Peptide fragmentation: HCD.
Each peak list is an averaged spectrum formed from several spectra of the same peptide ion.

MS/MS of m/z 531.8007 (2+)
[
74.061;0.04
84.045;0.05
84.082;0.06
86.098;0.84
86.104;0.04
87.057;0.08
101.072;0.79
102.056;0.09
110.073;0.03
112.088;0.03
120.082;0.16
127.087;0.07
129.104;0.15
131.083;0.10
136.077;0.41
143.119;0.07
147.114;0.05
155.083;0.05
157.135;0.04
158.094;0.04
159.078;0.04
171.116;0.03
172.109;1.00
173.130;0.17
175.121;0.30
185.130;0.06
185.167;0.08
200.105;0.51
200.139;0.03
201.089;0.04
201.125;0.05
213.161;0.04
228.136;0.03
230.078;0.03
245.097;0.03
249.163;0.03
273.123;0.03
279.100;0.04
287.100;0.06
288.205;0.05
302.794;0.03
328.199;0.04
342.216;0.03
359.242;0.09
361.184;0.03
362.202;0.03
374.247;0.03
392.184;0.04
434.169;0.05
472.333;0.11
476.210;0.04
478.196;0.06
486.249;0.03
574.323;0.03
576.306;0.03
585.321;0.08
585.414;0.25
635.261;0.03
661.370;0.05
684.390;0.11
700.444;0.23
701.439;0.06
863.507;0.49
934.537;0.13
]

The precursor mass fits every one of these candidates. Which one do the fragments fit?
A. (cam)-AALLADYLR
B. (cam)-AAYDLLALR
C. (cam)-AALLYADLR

(cam)-AAYDLLALR (B). Match counts for b and y ions: 5 for A, 10 for B and 5 for C.

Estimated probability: 99%
Peak annotations: a2 172.109, imm. L/I 86.098, a1 101.072, b2 200.105, y7 863.507, imm. Y 136.077, y1 175.121, y5 585.414, y6 700.444, y8 934.537, y4 472.333, y3 359.242, b4 478.196, int. LA 185.130, y6 iso1 701.439, y2 288.205, int. LA-CO 157.135, int. YDL 392.184, int. YD 279.100, y1-NH3 158.094, imm. R-NH3 112.088, y3-NH3 342.216